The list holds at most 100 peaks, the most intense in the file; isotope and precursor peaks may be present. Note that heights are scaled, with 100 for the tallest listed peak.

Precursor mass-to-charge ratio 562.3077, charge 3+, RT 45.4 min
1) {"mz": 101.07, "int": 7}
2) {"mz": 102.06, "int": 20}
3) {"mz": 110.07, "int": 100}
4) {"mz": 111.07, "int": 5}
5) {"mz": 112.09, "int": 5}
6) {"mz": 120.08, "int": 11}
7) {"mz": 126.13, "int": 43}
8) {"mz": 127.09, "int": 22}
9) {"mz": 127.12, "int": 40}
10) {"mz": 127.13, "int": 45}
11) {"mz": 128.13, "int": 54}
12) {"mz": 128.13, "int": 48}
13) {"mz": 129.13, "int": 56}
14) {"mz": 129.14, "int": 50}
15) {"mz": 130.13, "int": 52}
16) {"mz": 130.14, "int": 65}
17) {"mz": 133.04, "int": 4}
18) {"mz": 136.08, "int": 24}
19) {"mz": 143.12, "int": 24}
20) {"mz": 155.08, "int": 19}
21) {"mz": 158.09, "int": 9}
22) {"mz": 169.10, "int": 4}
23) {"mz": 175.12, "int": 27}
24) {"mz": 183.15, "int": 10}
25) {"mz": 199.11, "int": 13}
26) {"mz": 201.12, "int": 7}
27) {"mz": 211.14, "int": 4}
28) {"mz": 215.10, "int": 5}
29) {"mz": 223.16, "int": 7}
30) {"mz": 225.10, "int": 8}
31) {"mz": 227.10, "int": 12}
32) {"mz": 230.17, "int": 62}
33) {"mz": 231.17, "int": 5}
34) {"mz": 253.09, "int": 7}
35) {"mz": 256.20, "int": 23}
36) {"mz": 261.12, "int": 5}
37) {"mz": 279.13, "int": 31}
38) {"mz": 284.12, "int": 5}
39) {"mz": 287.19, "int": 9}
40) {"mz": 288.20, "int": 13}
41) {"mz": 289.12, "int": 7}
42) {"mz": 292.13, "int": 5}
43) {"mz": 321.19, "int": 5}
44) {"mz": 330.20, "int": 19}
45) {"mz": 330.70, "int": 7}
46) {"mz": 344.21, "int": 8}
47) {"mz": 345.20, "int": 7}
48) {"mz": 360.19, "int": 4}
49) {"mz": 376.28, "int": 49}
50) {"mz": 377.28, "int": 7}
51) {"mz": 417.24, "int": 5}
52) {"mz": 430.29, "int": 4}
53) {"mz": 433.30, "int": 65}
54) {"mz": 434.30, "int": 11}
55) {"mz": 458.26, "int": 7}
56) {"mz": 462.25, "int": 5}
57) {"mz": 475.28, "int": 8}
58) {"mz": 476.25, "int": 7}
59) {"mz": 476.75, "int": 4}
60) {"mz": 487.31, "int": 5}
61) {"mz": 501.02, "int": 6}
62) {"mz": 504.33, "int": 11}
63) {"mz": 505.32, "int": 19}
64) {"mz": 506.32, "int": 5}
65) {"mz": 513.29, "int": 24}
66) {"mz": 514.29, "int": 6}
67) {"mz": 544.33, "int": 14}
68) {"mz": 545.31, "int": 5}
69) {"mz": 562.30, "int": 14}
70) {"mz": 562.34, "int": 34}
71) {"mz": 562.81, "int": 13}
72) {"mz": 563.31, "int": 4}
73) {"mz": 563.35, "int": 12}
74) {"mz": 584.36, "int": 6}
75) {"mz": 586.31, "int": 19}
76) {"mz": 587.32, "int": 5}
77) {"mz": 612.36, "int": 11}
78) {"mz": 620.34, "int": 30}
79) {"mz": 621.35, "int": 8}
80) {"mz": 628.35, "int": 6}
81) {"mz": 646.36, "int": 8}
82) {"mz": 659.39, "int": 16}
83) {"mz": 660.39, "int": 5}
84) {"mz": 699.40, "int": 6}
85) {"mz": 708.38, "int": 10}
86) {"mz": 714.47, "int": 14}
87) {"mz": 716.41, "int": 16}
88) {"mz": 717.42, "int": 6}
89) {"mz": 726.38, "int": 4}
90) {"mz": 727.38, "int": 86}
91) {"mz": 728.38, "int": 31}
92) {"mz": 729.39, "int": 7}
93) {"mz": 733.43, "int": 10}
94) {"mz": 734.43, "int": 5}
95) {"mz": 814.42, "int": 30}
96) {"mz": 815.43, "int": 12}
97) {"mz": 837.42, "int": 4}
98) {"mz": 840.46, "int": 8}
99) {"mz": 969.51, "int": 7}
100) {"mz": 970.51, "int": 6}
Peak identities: {"102.06": "immonium E", "126.13": "tag reporter", "127.12": "tag reporter", "127.13": "tag reporter", "128.13": "tag reporter", "128.13": "tag reporter", "129.13": "tag reporter", "129.14": "tag reporter", "130.13": "tag reporter", "130.14": "tag reporter", "230.17": "tag ion", "231.17": "tag ion iso1", "284.12": "int. EGP", "287.19": "b1", "321.19": "y4-18^2+", "330.20": "y4^2+", "330.70": "y4^2+ iso1", "376.28": "y1", "377.28": "y1 iso1", "433.30": "y2", "434.30": "y2 iso1", "513.29": "b3", "514.29": "b3 iso1", "544.33": "y3-18", "545.31": "y3-17", "584.36": "a4", "612.36": "b4", "659.39": "y4", "660.39": "y4 iso1", "716.41": "y5", "717.42": "y5 iso1", "727.38": "b5", "728.38": "b5 iso1", "729.39": "b5 iso2", "840.46": "b6", "969.51": "b7", "970.51": "b7 iso1"}
First choice: [TMT6plex]-GPEVDIEGPEGK[TMT6plex]
Est. probability: 99%
PTMs: a TMT 6/10/11-plex tag on the N-terminus and a TMT 6/10/11-plex tag on K12
Calculated mass: 1683.9085 Da
Share of listed intensity explained: 56%
Backbone bonds with an ion: 9 of 11
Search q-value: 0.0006
Protein: Neuroblast differentiation-associated protein AHNAK (AHNAK, Q09666)
Location: 4490-4501
Organism: Homo sapiens

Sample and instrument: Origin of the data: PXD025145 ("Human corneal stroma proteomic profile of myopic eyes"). Source organism: Homo sapiens. Sample details: run type: fraction series; material: corneal stroma tissue (surgical lenticule); clinical group: myopia; tmt channels: low myopia (3 pools) and high myopia (3 pools); fraction: fraction 2. Enzyme used for proteolysis: trypsin. MS2 spectra: HCD, acquired on Q Exactive.